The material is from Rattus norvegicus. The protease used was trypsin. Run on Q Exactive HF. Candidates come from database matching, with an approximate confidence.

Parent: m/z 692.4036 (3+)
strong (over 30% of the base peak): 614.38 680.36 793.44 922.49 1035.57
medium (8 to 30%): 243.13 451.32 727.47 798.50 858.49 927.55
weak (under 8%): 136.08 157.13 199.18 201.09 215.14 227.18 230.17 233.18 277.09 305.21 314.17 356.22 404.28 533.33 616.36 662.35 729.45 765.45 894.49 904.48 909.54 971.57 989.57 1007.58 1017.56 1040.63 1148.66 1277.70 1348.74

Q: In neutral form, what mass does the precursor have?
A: 2074.189 Da, calculated as (m/z − 1.00728) × 3.

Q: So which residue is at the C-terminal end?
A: Residue: lysine (K).

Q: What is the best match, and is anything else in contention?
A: [+304.2071]-VEM[+15.9949]LEIIEAIYK[+304.2071]
Confidence: 0.99

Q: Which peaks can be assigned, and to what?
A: [(922.49, "b(5)"), (614.38, "y(2)"), (680.36, "b(3)"), (1035.57, "b(6)"), (793.44, "b(4)"), (451.32, "y(1)"), (727.47, "y(3)"), (858.49, "b(5)-CH4SO"), (798.50, "y(4)"), (243.13, "LE internal"), (927.55, "y(5)"), (404.28, "b(1)"), (533.33, "b(2)"), (971.57, "b(6)-CH4SO"), (1148.66, "b(7)"), (1007.58, "a(6)"), (894.49, "a(5)"), (356.22, "LEI internal"), (314.17, "IEA internal"), (765.45, "a(4)"), (199.18, "II-CO internal"), (277.09, "EM[+15.9949] internal"), (136.08, "Imm-Y"), (1040.63, "y(6)"), (227.18, "II internal"), (215.14, "LE-CO internal"), (616.36, "b(3)-CH4SO"), (305.21, "cleaved tag"), (1277.70, "b(8)"), (662.35, "b(3)-H2O"), (1017.56, "b(6)-H2O"), (729.45, "b(4)-CH4SO"), (909.54, "y(5)-H2O"), (1348.74, "b(9)"), (904.48, "b(5)-H2O"), (201.09, "EA internal")]

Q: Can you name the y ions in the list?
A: y1, y2, y3, y4, y5 and y6.

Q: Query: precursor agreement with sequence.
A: Compared with the calculated m/z (692.4033), the error amounts to +0.4 ppm.

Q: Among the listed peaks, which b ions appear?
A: b1, b2, b3, b4, b5, b6, b7, b8 and b9.